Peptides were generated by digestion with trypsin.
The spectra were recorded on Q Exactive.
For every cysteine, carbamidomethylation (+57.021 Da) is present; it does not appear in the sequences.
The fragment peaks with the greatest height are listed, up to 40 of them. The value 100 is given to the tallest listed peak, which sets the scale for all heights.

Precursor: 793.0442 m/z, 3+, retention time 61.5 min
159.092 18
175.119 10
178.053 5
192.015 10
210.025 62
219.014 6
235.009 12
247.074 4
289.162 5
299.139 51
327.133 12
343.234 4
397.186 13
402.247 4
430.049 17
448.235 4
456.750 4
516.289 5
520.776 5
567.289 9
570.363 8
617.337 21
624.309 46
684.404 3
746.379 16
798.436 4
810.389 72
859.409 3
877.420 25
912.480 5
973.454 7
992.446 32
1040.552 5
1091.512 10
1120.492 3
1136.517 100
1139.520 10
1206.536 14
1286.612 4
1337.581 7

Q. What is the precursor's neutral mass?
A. Neutral mass = 3 × (m/z − 1.00728) = 2376.111 Da.

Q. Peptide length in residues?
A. The peptide has 20 residues.

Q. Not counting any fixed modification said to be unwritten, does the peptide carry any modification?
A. No, there is none to report.

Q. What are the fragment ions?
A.
mz,ion
175.119,y1
289.162,y2
402.247,y3
516.289,y4
617.337,y5
746.379,y6
877.420,y7
992.446,y8
1091.512,y9
1206.536,y10
1337.581,y11
343.234,b3
570.363,b5
684.404,b6
912.480,b8
456.750,b8^2+
1040.552,b9
520.776,b9^2+
1286.612,b11
859.409,y7-H2O
448.235,b8-NH3^2+

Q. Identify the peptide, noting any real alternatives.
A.
#1 KITNINNNQMDVDMETNINR (prob. 99%)